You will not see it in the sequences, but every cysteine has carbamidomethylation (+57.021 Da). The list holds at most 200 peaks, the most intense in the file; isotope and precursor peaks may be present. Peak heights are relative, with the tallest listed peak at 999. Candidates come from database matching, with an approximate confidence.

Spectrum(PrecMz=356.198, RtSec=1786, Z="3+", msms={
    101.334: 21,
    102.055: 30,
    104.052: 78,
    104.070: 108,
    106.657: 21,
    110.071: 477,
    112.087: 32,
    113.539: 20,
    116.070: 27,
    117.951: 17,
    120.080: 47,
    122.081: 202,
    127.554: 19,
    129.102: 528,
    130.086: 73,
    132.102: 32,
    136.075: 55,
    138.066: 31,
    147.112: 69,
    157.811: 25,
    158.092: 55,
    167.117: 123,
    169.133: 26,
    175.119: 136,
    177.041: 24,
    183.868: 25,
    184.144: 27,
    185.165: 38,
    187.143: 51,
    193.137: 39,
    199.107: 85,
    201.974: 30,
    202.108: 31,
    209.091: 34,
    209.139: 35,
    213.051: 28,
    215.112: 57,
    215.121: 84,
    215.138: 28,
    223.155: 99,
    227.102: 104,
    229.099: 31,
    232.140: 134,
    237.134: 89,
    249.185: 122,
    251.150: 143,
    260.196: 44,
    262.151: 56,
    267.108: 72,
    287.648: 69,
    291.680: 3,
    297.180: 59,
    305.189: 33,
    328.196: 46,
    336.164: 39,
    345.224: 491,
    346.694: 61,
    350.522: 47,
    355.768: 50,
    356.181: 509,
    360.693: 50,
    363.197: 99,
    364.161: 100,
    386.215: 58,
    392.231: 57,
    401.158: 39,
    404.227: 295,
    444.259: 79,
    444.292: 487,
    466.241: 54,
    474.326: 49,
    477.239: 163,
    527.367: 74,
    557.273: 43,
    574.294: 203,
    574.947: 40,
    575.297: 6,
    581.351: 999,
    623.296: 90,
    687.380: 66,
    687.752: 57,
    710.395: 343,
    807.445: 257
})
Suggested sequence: KMPEHVLGR - 99%
Mods: none
Chemical formula: C46H79N15O12S
Explained intensity: 53%
Backbone bonds with an ion: 7 of 8
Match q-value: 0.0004
Protein: Dual specificity mitogen-activated protein kinase kinase 5 (MAP2K5, Q13163)
Residues: 254-262
Measured neutral mass: 1065.572 Da
Fragment annotation:
* 175.119 = y1+
* 232.140 = y2+
* 345.224 = y3+
* 444.292 = y4+
* 581.351 = y5+
* 710.395 = y6+
* 807.445 = y7+
* 404.227 = y7++
* 623.296 = b5+
* 158.092 = y1-NH3+
* 215.112 = y2-NH3+
* 328.196 = y3-NH3+
* 346.694 = y6-H2O++
* 350.522 = p-NH3+++
* 199.107 = int(PE-CO)
* 209.091 = int(PE-H2O)
* 209.139 = int(HV-CO)
* 227.102 = int(PE)
* 229.099 = int(MP)
* 237.134 = int(HV)
* 267.108 = int(EH)
* 364.161 = int(PEH)
* 102.055 = Imm-E
* 104.052 = Imm-M
* 110.071 = Imm-H
* 112.087 = Imm-R-NH3

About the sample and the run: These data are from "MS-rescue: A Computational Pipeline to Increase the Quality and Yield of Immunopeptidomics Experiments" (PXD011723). Species of origin: Homo sapiens. The samples were not digested with a protease. Data were collected on Orbitrap Fusion Lumos.